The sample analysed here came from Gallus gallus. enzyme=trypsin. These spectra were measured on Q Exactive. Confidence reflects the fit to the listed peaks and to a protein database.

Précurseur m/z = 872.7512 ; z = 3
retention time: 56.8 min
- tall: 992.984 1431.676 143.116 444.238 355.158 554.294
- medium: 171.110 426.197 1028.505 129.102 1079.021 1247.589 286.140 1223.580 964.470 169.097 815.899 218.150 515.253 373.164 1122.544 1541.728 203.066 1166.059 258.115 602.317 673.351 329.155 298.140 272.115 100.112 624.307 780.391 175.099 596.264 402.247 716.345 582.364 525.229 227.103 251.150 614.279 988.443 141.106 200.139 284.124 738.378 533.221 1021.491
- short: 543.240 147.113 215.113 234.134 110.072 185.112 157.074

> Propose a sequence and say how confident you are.
AVDSSTAPAADAKPSPADSGFASAPEAK (0.99)

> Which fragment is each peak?
mz,ion
147.113,y1+
218.150,y2+
444.238,y4+
602.317,y6+
673.351,y7+
964.470,y10+
1247.589,y13+
624.307,y13++
1431.676,y15+
716.345,y15++
780.391,y16++
815.899,y17++
992.984,y21++
1028.505,y22++
1079.021,y23++
1122.544,y24++
1166.059,y25++
1223.580,y26++
171.110,b2+
286.140,b3+
373.164,b4+
129.102,y1-H2O+
200.139,y2-H2O+
355.158,b4-H2O+
543.240,b6-H2O+
614.279,b7-H2O+
143.116,a2+
169.097,internal AP
203.066,internal DS
227.103,internal PE
284.124,internal PAD
298.140,internal APE
426.197,internal PAADA
554.294,internal PAADAK

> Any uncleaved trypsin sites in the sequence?
None present.